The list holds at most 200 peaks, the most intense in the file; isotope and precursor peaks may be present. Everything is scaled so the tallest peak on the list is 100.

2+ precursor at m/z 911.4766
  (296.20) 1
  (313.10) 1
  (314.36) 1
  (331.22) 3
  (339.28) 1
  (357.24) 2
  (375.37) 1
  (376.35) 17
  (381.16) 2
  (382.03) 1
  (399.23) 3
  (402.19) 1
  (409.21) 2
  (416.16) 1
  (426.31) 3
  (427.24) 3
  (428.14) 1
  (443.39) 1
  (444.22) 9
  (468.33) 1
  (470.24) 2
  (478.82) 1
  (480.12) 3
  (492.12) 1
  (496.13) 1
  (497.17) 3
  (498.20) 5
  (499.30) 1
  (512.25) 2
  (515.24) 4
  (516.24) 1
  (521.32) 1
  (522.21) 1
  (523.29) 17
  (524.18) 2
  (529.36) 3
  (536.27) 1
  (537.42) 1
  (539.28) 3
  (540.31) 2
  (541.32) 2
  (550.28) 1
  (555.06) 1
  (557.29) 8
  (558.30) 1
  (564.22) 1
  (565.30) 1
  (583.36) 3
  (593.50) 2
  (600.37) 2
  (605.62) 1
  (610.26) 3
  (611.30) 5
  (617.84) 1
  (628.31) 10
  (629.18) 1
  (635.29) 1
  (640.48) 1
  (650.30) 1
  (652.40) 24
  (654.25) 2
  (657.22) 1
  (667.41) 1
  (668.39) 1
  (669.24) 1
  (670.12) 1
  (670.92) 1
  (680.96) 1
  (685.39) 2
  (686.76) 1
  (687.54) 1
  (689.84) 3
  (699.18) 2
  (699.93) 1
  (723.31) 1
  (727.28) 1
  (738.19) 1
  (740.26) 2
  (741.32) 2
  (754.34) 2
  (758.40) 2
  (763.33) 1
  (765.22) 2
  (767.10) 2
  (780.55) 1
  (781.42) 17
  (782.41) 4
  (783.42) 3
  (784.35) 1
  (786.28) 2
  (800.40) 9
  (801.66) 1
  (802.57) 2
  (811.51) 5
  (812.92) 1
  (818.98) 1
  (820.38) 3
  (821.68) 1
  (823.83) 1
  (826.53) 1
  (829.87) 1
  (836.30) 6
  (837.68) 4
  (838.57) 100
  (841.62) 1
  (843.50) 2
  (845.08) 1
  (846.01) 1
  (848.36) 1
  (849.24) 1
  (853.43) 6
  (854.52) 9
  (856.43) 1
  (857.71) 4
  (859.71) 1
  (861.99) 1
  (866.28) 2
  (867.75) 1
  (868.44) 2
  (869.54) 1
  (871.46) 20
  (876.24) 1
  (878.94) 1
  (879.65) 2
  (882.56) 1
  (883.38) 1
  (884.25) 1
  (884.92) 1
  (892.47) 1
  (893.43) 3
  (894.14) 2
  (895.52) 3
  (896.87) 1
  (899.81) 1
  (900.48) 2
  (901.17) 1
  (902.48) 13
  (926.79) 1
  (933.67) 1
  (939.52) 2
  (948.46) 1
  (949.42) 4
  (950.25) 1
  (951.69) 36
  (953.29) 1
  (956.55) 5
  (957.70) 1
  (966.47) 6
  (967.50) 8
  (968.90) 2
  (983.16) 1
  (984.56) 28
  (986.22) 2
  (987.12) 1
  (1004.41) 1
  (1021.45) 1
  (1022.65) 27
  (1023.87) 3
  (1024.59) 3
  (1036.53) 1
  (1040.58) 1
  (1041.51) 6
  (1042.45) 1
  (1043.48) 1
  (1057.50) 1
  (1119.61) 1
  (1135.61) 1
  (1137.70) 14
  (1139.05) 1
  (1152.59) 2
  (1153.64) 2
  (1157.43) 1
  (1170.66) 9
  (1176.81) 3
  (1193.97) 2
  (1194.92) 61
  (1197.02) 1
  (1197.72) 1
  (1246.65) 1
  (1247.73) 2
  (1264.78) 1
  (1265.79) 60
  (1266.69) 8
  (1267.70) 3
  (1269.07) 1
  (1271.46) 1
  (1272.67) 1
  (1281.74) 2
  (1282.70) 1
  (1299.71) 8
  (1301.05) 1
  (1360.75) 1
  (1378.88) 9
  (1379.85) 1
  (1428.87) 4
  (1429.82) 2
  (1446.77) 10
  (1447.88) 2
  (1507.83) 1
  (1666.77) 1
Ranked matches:
  ISNEIAGDALGEEFK[+229.1629] 0.99
Error: +1.5 ppm
Intensity explained: 73%
Cleavages seen: 12 of 14
Protein: 40S ribosomal protein S6 (PAPYR_10162, A0ABQ8UC79)
Location: 32-46
Ions assigned:
376.35,y1
523.29,y2
652.40,y3
781.42,y4
838.57,y5
951.69,y6
1022.65,y7
1137.70,y8
1194.92,y9
1265.79,y10
1378.88,y11
811.51,y13^2
444.22,b4
557.29,b5
628.31,b6
685.39,b7
800.40,b8
871.46,b9
984.56,b10
1041.51,b11
1170.66,b12
1299.71,b13
1446.77,b14
1176.81,y9-H2O
1247.73,y10-H2O
426.31,b4-H2O
539.28,b5-H2O
610.26,b6-H2O
611.30,b6-NH3
853.43,b9-H2O
854.52,b9-NH3
966.47,b10-H2O
967.50,b10-NH3
1024.59,b11-NH3
1152.59,b12-H2O
1281.74,b13-H2O
1428.87,b14-H2O
529.36,a5
600.37,a6
956.55,a10
902.48,precursor-H2O^2
524.18,y2 iso1
558.30,b5 iso1
629.18,b6 iso1
1042.45,b11 iso1
1266.69,y10 iso1
1282.70,b13-H2O iso1
1379.85,y11 iso1
1447.88,b14 iso1

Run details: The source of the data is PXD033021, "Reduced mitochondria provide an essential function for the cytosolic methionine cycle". organism=Paratrimastix pyriformis. Recorded for this sample: material: cells; tmt channels: differential centrifugation subcellular fractions (LOPIT). The peptides come from proteins digested with trypsin. Tandem mass spectra were obtained on Orbitrap Fusion by means of CID fragmentation. The fragment scans are low resolution (about ±0.5 m/z).